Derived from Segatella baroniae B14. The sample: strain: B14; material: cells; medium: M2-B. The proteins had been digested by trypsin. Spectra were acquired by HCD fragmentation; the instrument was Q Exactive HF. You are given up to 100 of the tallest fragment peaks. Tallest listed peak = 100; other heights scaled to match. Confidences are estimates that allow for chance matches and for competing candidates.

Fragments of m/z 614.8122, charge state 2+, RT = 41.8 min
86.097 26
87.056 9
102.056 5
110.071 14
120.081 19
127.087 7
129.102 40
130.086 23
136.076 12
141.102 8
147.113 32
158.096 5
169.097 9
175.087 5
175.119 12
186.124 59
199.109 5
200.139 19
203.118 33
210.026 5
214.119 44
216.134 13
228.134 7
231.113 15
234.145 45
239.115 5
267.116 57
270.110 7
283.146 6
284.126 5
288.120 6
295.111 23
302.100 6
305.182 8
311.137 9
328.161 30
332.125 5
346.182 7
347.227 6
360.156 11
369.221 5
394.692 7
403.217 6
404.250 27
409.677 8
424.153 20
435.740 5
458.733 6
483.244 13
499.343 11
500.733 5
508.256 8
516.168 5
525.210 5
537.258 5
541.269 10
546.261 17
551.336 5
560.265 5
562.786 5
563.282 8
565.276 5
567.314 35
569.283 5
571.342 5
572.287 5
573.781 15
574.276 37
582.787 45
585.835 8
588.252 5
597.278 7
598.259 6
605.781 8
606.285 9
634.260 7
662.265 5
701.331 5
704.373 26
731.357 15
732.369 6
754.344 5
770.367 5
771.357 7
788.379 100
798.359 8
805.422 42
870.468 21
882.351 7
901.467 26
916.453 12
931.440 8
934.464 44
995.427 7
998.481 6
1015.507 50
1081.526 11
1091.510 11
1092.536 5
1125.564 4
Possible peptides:
1. NVNIGFTHNGR [0.99]
Formula: C52H81N19O16; Theoretical neutral mass: 1227.6109 Da; Precursor mass error: -0.8 ppm; Matched intensity: 31%; Bonds covered: 7 of 10; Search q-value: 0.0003; Protein match: Putative outer membrane receptor (PBR_0299, D8E075); Protein positions: 335-345; Protein's organism: Segatella baroniae; Observed mass: 1227.610 Da
Fragment annotation:
788.379  y7
186.124  a2
1015.507  y9
214.119  b2
328.161  b3
86.097  imm. L/I
901.467  y8
120.081  imm. F
731.357  y6
110.071  imm. H
483.244  y4
175.119  y1
311.137  b3-17
87.056  a1
508.256  y9^2+
346.182  y3
394.692  y7^2+
771.357  y7-17
998.481  y9-17
770.367  y7-18
Likely also present: M[Oxidation]FETHYGLSK/2 at m/z 614.79, with y1 147.113, y2 234.145, b2 295.111, y3 347.227, y4 404.250, b3 424.153, y5 567.314, y6 704.373, y7 805.422, y8 934.464, b8 995.427, y9 1081.526